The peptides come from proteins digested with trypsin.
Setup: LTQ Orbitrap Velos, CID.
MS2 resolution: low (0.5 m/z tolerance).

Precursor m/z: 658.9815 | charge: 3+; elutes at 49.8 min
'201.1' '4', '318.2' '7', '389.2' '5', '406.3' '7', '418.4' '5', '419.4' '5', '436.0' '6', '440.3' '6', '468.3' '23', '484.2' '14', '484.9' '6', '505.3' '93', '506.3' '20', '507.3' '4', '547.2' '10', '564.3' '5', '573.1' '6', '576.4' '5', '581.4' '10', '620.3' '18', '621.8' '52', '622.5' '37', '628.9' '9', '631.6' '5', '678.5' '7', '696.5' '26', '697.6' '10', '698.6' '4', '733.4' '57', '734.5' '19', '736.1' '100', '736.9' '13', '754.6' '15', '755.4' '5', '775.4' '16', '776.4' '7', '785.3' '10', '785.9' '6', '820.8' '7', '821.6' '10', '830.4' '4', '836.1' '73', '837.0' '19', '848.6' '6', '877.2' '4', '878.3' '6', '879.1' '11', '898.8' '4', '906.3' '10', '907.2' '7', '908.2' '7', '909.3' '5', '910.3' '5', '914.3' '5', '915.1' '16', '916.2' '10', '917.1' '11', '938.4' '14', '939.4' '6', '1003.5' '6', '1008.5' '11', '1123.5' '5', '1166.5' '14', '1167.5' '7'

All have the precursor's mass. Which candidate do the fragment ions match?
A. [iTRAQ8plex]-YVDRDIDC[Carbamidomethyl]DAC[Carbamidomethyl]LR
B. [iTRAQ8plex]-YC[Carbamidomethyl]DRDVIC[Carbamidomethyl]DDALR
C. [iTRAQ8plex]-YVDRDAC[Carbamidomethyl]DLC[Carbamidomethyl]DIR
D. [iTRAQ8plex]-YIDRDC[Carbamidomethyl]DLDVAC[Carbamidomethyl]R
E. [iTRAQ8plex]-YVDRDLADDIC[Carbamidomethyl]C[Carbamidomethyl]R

D.

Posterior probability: 99%
Matched peaks:
m/z 318.2: y2-NH3+
m/z 389.2: y3-NH3+
m/z 406.3: y3+
m/z 440.3: a1+
m/z 468.3: b1+
m/z 484.2: b5++
m/z 505.3: y4+
m/z 506.3: y4+ 13C
m/z 564.3: b6++
m/z 581.4: b2+
m/z 620.3: y5+
m/z 621.8: b7++
m/z 696.5: b3+
m/z 697.6: b3+ 13C
m/z 733.4: y6+
m/z 734.5: y6+ 13C
m/z 736.1: b9++
m/z 754.6: y12++
m/z 785.3: b10++
m/z 1008.5: y8+
m/z 1123.5: y9+